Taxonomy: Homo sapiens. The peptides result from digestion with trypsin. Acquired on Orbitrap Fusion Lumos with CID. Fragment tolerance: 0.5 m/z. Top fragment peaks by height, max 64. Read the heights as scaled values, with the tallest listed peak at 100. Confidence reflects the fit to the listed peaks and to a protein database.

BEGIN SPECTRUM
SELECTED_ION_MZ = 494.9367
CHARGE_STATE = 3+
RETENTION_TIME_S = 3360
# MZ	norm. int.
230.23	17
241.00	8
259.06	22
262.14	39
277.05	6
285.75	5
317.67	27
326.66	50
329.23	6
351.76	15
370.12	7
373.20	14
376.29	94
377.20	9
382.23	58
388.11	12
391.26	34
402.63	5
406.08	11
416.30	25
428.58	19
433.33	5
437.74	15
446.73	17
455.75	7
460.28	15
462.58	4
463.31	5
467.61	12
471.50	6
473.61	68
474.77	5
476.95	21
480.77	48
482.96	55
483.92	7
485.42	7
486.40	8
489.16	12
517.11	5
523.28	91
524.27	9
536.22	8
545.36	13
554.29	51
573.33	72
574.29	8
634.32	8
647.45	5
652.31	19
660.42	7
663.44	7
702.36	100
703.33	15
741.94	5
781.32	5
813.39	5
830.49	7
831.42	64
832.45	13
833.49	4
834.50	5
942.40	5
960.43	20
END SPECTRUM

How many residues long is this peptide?
Length: 8 residues.

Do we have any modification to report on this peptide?
The answer is yes: a TMT 6/10/11-plex tag on the N-terminus, oxidation on M7 and a TMT 6/10/11-plex tag on K8.

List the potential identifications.
[+229.1629]-VMIEEEM[+15.9949]K[+229.1629]
ID confidence: 99%

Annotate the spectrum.
262.14 (y2^2+) | 326.66 (y3^2+) | 329.23 (b1) | 351.76 (b4^2+) | 376.29 (y1) | 377.20 (y1 isotope) | 391.26 (y4^2+) | 416.30 (b5^2+) | 446.73 (y5-18^2+) | 455.75 (y5^2+) | 460.28 (b2) | 480.77 (b6^2+) | 489.16 (parent-18^3+) | 523.28 (y2) | 524.27 (y2 isotope) | 545.36 (a3 or b7-18^2+) | 554.29 (b7^2+) | 573.33 (b3) | 574.29 (b3 isotope) | 634.32 (y3-18) | 652.31 (y3) | 702.36 (b4) | 703.33 (b4 isotope) | 781.32 (y4) | 813.39 (b5-18) | 831.42 (b5) | 832.45 (b5 isotope) | 960.43 (b6)

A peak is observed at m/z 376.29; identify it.
m/z 376.29 = y1; the last residue (K), charge 1+.

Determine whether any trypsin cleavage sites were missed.
None were missed.